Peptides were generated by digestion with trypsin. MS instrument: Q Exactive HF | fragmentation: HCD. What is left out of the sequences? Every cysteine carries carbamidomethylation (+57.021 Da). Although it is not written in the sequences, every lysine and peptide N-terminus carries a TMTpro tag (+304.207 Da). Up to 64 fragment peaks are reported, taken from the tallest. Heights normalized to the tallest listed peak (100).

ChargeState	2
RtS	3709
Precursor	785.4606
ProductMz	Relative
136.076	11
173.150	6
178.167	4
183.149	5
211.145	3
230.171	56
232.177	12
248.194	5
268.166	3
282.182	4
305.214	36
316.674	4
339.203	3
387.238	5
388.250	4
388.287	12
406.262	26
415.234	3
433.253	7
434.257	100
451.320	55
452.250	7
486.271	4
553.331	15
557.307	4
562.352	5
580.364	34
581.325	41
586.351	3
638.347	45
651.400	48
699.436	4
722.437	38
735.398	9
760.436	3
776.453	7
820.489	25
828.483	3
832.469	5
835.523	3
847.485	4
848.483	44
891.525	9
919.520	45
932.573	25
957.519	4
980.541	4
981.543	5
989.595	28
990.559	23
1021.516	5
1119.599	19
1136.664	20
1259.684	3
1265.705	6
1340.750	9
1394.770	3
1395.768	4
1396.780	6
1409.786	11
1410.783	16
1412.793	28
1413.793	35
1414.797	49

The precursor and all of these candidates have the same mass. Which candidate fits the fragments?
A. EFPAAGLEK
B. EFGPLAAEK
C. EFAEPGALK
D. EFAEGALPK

B

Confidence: 99%
Annotated peaks: 183.149: internal-PL-CO, 211.145: internal-PL, 268.166: internal-GPL, 282.182: internal-PLA, 305.214: whole tag, 339.203: internal-GPLA, 406.262: a1, 415.234: internal-FGPL, 434.257: b1, 451.320: y1, 553.331: a2, 562.352: y2-H2O, 580.364: y2, 581.325: b2, 638.347: b3, 651.400: y3, 722.437: y4, 735.398: b4, 776.453: precursor-H2O++, 820.489: a5, 835.523: y5, 848.483: b5, 891.525: a6, 919.520: b6, 932.573: y6, 989.595: y7, 990.559: b7, 1119.599: b8, 1136.664: y8